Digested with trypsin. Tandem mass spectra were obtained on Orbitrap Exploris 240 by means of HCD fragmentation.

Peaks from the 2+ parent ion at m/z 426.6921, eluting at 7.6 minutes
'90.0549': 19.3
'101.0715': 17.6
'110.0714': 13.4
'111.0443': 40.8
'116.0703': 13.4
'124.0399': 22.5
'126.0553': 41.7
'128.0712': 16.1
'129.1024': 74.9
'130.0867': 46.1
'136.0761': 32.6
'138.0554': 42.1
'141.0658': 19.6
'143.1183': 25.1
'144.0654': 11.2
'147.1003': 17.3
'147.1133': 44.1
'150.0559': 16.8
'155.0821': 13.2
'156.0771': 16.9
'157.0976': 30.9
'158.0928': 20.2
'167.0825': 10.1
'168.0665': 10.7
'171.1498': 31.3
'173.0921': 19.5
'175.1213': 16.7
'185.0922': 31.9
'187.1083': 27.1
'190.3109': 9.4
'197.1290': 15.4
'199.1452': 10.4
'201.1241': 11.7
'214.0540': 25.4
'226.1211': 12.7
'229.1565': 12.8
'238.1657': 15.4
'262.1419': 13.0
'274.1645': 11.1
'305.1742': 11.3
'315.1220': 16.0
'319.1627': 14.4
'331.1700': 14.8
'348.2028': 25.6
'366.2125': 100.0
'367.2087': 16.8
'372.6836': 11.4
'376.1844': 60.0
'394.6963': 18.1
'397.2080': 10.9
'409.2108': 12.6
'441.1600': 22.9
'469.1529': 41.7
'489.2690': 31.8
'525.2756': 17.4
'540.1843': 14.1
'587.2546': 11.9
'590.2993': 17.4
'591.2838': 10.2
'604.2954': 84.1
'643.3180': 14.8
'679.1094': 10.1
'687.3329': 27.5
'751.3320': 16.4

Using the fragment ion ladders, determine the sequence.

Since the precursor at m/z 426.6921 has charge 2+, its neutral mass is 851.370 Da.

y ladder from the C-terminus, baseline water + proton = 19.018:
y1 147.1133: +128.0955 = K
y2 262.1419: +115.0286 = D
y3 319.1627: +57.0208 = G
y4 376.1844: +57.0217 = G
y5 489.2690: +113.0846 = L/I
y6 604.2954: +115.0264 = D
y7 751.3320: +147.0366 = M(+15.99)
From: last y ion; to: whole peptide (MH+); difference: 101.04 = T

This spectrum was matched to TM(+15.99)DIGGDK, which has a computed mass of 851.369 Da. The mass differences alone cannot distinguish L from I.

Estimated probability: 99%
Peak identities: 604.2954 = y6, 129.1024 = y1-18, 376.1844 = y4, 130.0867 = y1-17, 147.1133 = y1, 185.0922 = b2-64, 489.2690 = y5, 687.3329 = y7-64, 394.6963 = parent-64^2, 751.3320 = y7, 319.1627 = y3, 262.1419 = y2